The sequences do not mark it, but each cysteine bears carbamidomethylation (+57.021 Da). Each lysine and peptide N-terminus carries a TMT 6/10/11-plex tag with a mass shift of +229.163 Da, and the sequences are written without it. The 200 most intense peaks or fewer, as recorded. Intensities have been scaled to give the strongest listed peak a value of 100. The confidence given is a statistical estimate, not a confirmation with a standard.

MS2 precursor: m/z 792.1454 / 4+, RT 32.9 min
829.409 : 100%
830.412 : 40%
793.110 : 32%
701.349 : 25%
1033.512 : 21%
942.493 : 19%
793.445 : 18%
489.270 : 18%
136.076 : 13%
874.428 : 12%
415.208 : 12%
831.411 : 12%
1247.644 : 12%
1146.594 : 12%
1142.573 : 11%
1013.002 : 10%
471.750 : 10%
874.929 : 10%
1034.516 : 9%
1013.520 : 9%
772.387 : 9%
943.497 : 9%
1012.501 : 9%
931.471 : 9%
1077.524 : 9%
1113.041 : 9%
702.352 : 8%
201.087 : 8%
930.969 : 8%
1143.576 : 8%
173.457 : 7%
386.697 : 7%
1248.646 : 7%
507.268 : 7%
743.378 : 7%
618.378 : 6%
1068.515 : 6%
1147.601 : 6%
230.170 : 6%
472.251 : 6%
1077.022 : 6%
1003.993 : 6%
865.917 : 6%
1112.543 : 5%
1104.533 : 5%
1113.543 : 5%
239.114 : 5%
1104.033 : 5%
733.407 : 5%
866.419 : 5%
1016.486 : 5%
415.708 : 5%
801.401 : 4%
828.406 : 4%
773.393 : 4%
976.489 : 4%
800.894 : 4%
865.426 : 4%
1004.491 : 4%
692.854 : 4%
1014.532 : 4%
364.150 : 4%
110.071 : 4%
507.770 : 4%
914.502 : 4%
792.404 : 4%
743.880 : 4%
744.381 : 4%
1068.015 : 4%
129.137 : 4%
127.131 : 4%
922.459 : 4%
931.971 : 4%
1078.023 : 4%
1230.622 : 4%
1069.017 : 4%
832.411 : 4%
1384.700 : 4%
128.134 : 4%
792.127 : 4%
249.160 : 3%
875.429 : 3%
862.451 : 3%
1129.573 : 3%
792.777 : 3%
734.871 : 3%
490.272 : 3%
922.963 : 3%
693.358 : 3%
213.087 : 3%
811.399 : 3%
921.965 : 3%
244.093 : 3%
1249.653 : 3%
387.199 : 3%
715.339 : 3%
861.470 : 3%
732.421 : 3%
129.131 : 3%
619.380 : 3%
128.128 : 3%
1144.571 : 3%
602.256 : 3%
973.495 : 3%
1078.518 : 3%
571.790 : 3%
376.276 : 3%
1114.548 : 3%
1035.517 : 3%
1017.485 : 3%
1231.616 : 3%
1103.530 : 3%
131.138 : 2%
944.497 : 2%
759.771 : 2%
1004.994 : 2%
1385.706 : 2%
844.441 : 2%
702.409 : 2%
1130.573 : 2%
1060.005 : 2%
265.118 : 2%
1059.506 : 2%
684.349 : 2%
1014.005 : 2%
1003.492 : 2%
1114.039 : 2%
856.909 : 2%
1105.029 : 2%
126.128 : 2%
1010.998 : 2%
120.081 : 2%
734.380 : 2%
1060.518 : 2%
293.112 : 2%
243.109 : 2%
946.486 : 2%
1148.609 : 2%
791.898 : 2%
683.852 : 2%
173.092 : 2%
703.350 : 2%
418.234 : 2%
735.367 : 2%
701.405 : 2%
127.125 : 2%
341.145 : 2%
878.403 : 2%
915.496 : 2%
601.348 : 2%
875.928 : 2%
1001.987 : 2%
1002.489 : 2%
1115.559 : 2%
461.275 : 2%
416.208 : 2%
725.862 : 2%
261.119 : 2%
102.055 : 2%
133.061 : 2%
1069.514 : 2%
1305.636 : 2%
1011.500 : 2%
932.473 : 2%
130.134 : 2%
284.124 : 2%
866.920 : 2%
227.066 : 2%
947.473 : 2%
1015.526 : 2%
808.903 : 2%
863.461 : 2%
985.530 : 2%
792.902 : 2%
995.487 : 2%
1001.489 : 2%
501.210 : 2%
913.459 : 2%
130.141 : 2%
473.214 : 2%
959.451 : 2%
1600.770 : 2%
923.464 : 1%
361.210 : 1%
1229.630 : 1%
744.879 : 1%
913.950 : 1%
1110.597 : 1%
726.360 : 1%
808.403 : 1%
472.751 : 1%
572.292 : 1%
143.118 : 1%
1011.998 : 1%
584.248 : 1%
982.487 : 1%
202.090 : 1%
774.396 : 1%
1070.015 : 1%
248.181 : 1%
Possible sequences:
* MGAPDAGLAEYLFDTHTLGNEN(deam)KQN: 75%
* MGAPDAGLAEYLFDTHTLGN(deam)ENKQN: 25%
Protein: Ferritin, mitochondrial (FTMT, Q8N4E7) | Location: 218-242 | Taxon: Homo sapiens | Measured neutral mass: 3164.552 Da
Fragment assignments under the best match: 102.055 imm(E), 110.071 imm(H), 120.081 imm(F), 126.128 reporter, 127.125 reporter, 127.131 reporter, 128.128 reporter, 128.134 reporter, 129.131 reporter, 129.137 reporter, 130.134 reporter, 130.141 reporter, 131.138 reporter, 133.061 y1, 136.076 imm(Y), 173.092 internal-AE-CO, 201.087 internal-AE, 202.090 internal-AE M+1, 213.087 internal-PD, 230.170 cleaved tag, 239.114 internal-TH, 243.109 y2-H2O, 244.093 y2-NH3, 261.119 y2, 265.118 internal-EY-CO, 284.124 internal-APD, 293.112 internal-EY, 341.145 internal-GAPD, 361.210 b1, 364.150 internal-AEY, 418.234 b2, 461.275 a3, 489.270 b3, 490.272 b3 M+1, 501.210 internal-FDTH, 601.348 y3-NH3, 618.378 y3, 619.380 y3 M+1, 683.852 y10-H2O^2, 684.349 y10-NH3^2, 692.854 y10^2, 693.358 y10^2 M+1, 701.349 b5, 702.352 b5 M+1, 703.350 b5 M+2, 733.407 y4, 734.380 y11-H2O^2, 734.871 y11-NH3^2, 735.367 y11-NH3^2 M+1, 743.378 y11^2, 743.880 y11^2 M+1, 744.381 y11^2 M+2, 744.879 y11^2 M+3, 772.387 b6, 773.393 b6 M+1, 774.396 b6 M+2, 800.894 y12^2, 801.401 y12^2 M+1, 811.399 b7-H2O, 829.409 b7, 830.412 b7 M+1, 831.411 b7 M+2, 832.411 b7 M+3, 844.441 y5-H2O, 862.451 y5, 863.461 y5 M+1, 865.426 y13-H2O^2, 865.917 y13-NH3^2, 866.419 y13-NH3^2 M+1, 866.920 y13-NH3^2 M+2, 874.428 y13^2, 874.929 y13^2 M+1, 875.429 y13^2 M+2, 875.928 y13^2 M+3, 914.502 a8, 921.965 y14-H2O^2, 922.459 y14-NH3^2, 922.963 y14-NH3^2 M+1, 923.464 y14-NH3^2 M+2, 930.969 y14^2, 931.471 y14^2 M+1, 931.971 y14^2 M+2, 932.473 y14^2 M+3, 942.493 b8, 943.497 b8 M+1, 944.497 b8 M+2, 976.489 y6, 1001.489 b17-H2O^2, 1001.987 b17-H2O^2 M+1, 1002.489 b17-H2O^2 M+2, 1003.492 y15-H2O^2, 1003.993 y15-NH3^2, 1004.491 y15-NH3^2 M+1, 1004.994 y15-NH3^2 M+2, 1012.501 y15^2, 1013.002 y15^2 M+1, 1016.486 y7-NH3, 1017.485 y7-NH3 M+1, 1033.512 y7, 1034.516 y7 M+1, 1035.517 y7 M+2, 1068.015 y16-H2O^2, 1068.515 y16-NH3^2, 1069.017 y16-NH3^2 M+1, 1069.514 y16-NH3^2 M+2, 1070.015 y16-NH3^2 M+3, 1077.022 y16^2, 1077.524 y16^2 M+1, 1078.023 y16^2 M+2, 1078.518 y16^2 M+3, 1103.530 y17-H2O^2, 1104.033 y17-NH3^2, 1104.533 y17-NH3^2 M+1, 1105.029 y17-NH3^2 M+2, 1112.543 y17^2, 1113.041 y17^2 M+1, 1113.543 y17^2 M+2, 1114.039 y17^2 M+3, 1129.573 y8-NH3, 1130.573 y8-NH3 M+1, 1142.573 b10, 1143.576 b10 M+1, 1144.571 b10 M+2, 1146.594 y8, 1147.601 y8 M+1, 1148.609 y8 M+2, 1229.630 y9-H2O, 1230.622 y9-NH3, 1231.616 y9-NH3 M+1, 1247.644 y9, 1248.646 y9 M+1, 1249.653 y9 M+2, 1305.636 b11, 1384.700 y10, 1385.706 y10 M+1, 1600.770 y12

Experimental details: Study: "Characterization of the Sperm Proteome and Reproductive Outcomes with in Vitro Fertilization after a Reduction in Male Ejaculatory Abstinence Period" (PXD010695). The sample was sourced from Homo sapiens. Sample details: material: sperm from semen; clinical group: normal. Digest: trypsin. Instrument = Orbitrap Fusion; fragmentation = HCD.